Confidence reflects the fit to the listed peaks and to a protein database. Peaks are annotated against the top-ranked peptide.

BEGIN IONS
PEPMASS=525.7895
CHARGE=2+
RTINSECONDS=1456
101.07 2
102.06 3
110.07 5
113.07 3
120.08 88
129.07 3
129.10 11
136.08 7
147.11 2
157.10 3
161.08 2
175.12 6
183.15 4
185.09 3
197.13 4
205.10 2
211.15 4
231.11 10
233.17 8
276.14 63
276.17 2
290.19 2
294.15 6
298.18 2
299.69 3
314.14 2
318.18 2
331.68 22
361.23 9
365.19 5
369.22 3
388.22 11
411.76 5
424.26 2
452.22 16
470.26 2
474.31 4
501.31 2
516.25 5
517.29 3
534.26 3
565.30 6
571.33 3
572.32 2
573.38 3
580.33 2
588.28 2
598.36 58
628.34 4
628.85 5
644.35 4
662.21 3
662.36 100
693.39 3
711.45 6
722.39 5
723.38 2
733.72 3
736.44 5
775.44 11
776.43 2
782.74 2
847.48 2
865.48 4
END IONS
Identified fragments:
147.11	y1 +K
294.15	y2 +M(ox)
365.19	y3 +A
452.22	y4 +S
565.30	y5 +I
662.36	y6 +P
331.68	y6^2
775.44	y7 +L
388.22	y7^2
129.07	b2 +AG
276.14	b3 +F
129.10	y1-H2O
501.31	y5-CH4SO
598.36	y6-CH4SO
644.35	y6-H2O
711.45	y7-CH4SO
101.07	a2
183.15	LP-CO internal
205.10	GF internal
211.15	LP internal
298.18	PIS internal
318.18	GFL internal
369.22	PISA internal
516.25	PISAM(ox) internal
120.08	imm. F
Call: AGFLPISAM(ox)K [99%]
PTMs: oxidation on M9; Calculated mass: 1049.5580 Da; Intensity explained: 76%; Bonds covered: 8 of 9; Source protein: Phosphate-binding protein (DEACI_1036, A0A8S0VW57); Protein positions: 278-287; Protein's organism: Acididesulfobacillus acetoxydans; Neutral mass: 1049.564 Da

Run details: The sample under study is from Acididesulfobacillus acetoxydans. Sample details: strain: DSM 29876; material: cells; medium: anoxic basal medium with glycerol and yeast extract; time: mid-exponential phase; treatment: sulfate as electron acceptor (20 mM sulfate). Peptides were generated by digestion with trypsin. How were the spectra acquired? On Orbitrap Exploris 480, using HCD.